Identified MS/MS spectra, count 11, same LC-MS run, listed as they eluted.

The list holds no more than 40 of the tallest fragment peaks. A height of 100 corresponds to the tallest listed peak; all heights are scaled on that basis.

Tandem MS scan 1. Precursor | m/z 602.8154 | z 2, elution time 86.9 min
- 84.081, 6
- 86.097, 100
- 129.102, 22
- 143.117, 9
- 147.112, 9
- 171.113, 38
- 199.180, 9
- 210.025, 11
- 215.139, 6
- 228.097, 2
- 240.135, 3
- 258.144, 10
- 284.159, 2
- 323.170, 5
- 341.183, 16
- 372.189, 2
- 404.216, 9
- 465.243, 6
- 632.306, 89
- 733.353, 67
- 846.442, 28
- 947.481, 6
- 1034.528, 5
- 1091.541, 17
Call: LGSTLTPMGAEK
Estimated confidence: 0.98
Interpreted peaks: 84.081 is Imm-K-NH3, 86.097 is Imm-L/I, 129.102 is y1-H2O, 143.117 is a2, 147.112 is y1, 171.113 is b2, 215.139 is TL internal, 240.135 is b3-H2O, 258.144 is b3, 341.183 is b4-H2O, 404.216 is y4, 465.243 is y9-H2O^2+, 632.306 is y6, 733.353 is y7, 846.442 is y8, 947.481 is y9, 1034.528 is y10, 1091.541 is y11

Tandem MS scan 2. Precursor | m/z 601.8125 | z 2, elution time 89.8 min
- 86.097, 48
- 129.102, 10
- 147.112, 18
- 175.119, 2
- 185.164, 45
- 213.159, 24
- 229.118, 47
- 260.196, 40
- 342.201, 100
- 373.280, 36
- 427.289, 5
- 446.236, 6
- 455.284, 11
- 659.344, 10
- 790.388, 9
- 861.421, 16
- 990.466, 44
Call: IVEAMNVAAER
Estimated confidence: 0.99
Interpreted peaks: 86.097 is Imm-L/I, 175.119 is y1, 185.164 is a2, 213.159 is b2, 229.118 is VE internal, 342.201 is b3, 446.236 is y4, 659.344 is y6, 790.388 is y7, 861.421 is y8, 990.466 is y9

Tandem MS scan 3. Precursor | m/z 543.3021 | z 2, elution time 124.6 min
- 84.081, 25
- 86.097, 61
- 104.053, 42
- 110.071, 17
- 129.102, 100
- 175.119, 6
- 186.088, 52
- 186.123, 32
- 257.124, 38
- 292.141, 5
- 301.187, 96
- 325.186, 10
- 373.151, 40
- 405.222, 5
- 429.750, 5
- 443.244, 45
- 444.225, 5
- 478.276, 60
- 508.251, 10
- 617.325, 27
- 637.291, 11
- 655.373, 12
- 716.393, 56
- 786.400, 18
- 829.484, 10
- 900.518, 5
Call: ANALVEEALR
Estimated confidence: 0.85
Lower-ranked matches: ANAIVEEALR, probability 0.15
The sequence fits with Ile and with Leu.
Interpreted peaks (top candidate): 86.097 is Imm-L/I, 175.119 is y1, 186.088 is b2, 257.124 is b3, 617.325 is y5, 716.393 is y6, 829.484 is y7, 900.518 is y8

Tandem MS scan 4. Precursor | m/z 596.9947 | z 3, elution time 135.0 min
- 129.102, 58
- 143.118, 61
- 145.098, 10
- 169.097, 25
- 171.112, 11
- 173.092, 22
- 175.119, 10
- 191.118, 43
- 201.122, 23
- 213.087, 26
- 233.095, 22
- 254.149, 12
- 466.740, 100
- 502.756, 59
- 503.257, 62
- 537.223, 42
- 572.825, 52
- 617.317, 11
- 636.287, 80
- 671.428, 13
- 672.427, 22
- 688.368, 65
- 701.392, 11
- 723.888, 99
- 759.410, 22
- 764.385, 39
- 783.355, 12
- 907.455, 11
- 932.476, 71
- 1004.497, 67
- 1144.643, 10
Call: GLTAASGSPAFKDLVAQR
Estimated confidence: 0.90
Interpreted peaks: 143.118 is a2, 171.112 is b2, 175.119 is y1, 254.149 is b3-H2O, 572.825 is y10^2+, 688.368 is y13^2+, 701.392 is y6, 723.888 is y14^2+, 759.410 is y15^2+, 1144.643 is y10

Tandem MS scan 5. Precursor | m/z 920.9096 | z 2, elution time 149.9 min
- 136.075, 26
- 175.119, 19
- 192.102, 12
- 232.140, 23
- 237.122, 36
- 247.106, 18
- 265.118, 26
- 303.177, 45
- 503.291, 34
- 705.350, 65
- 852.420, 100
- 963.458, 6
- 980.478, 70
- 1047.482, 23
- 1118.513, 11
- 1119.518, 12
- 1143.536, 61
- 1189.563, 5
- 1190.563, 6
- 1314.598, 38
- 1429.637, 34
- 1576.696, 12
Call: YTFDGNYQFSDTVAGR
Estimated confidence: 0.99
Interpreted peaks: 136.075 is Imm-Y, 175.119 is y1, 232.140 is y2, 237.122 is a2, 247.106 is b2-H2O, 265.118 is b2, 303.177 is y3, 503.291 is y5, 705.350 is y7, 852.420 is y8, 963.458 is y9-NH3, 980.478 is y9, 1143.536 is y10, 1314.598 is y12, 1429.637 is y13, 1576.696 is y14

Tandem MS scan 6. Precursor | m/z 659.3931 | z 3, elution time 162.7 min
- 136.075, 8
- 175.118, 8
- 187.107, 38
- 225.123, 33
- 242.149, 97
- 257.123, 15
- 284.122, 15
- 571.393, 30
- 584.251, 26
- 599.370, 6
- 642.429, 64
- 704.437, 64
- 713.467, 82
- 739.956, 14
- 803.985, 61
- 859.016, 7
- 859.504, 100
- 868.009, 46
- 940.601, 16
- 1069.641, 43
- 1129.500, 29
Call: LQQGAAPLKENLAAAVLIR
Estimated confidence: 0.99
Interpreted peaks: 175.118 is y1, 225.123 is b2-NH3, 242.149 is b2, 257.123 is QQ internal, 571.393 is y5, 599.370 is y11^2+, 642.429 is y6, 704.437 is y13^2+, 713.467 is y7, 739.956 is y14^2+, 803.985 is y16^2+, 859.016 is y17-H2O^2+, 859.504 is y17-NH3^2+, 868.009 is y17^2+, 940.601 is y9, 1069.641 is y10

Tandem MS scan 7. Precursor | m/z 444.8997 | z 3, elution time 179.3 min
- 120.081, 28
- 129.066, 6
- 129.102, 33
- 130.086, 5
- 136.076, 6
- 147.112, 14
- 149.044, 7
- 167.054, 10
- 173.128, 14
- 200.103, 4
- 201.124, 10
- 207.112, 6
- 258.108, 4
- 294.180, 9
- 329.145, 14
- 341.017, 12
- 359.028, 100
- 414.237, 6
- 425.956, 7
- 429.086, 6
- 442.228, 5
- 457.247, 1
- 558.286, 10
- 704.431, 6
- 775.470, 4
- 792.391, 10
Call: AGAEIVSFTYFK
Estimated confidence: 0.99
Interpreted peaks: 120.081 is Imm-F, 129.066 is b2, 129.102 is y1-H2O, 130.086 is y1-NH3, 136.076 is Imm-Y, 147.112 is y1, 200.103 is b3, 258.108 is GAE internal, 294.180 is y2, 329.145 is b4, 414.237 is a5, 442.228 is b5, 457.247 is y3, 558.286 is y4, 792.391 is y6

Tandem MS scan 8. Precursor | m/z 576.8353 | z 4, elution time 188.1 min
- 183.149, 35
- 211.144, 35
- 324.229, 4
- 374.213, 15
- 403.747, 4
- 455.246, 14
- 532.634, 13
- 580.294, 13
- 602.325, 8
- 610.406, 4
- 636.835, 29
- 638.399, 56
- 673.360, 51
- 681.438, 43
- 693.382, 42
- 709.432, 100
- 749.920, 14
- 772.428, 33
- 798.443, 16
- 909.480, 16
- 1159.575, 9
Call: LRISPAAPLILSYHVALDQAR
Estimated confidence: 0.99
Interpreted peaks: 183.149 is PL-CO internal, 211.144 is PL internal, 324.229 is PLI internal, 374.213 is y3, 403.747 is b8^2+, 455.246 is y8^2+, 532.634 is y14^3+, 580.294 is y10^2+, 602.325 is y5, 636.835 is y11^2+, 638.399 is b6, 673.360 is y6, 681.438 is a7, 693.382 is y12^2+, 709.432 is b7, 749.920 is y13^2+, 772.428 is y7, 798.443 is y14^2+, 909.480 is y8, 1159.575 is y10

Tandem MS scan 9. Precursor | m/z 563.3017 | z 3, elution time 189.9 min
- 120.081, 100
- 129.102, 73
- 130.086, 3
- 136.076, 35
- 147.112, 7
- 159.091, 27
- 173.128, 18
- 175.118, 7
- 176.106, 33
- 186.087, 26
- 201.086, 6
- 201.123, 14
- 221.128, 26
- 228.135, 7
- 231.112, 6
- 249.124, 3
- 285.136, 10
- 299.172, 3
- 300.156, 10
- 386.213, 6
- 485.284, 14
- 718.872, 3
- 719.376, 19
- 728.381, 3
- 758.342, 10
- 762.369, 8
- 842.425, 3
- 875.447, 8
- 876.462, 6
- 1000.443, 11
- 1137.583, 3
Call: GQILSLAYNGWVNPR
Estimated confidence: 0.99
Interpreted peaks: 136.076 is Imm-Y, 159.091 is Imm-W, 175.118 is y1, 186.087 is b2, 299.172 is b3, 386.213 is y3, 485.284 is y4, 728.381 is y6, 842.425 is y7

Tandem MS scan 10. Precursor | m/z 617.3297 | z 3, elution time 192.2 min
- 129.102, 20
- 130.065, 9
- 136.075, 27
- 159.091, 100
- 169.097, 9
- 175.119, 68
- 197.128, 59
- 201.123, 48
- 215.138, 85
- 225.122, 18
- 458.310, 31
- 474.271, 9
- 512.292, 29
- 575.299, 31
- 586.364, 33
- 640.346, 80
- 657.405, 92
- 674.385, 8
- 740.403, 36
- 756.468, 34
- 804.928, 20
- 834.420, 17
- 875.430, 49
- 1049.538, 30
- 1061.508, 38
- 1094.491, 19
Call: KAVFEVC(cam)MEVAQAIVR
Estimated confidence: 0.90
Interpreted peaks: 175.119 is y1, 458.310 is y4, 586.364 is y5, 657.405 is y6, 674.385 is b6, 756.468 is y7, 834.420 is b7, 1094.491 is b9

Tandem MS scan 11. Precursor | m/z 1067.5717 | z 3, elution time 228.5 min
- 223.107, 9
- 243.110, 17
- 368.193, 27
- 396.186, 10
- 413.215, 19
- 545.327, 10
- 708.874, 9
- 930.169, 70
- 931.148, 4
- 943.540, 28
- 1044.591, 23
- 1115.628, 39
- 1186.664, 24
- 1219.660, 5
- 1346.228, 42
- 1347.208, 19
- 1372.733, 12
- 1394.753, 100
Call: AVAGNPPGVAQIKGPDIQDWAATGLLDADVLK
Estimated confidence: 0.90
Interpreted peaks: 243.110 is AGN internal, 396.186 is b5-NH3, 413.215 is b5, 545.327 is y5, 943.540 is y9, 1044.591 is y10, 1115.628 is y11, 1186.664 is y12, 1219.660 is y23^2+, 1346.228 is y26^2+, 1372.733 is y13, 1394.753 is y27^2+

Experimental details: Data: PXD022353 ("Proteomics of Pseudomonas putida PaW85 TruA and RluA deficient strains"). The sample under study is from Pseudomonas putida KT2440. Digestion of the proteins employed trypsin. Acquisition was done on LTQ Orbitrap XL.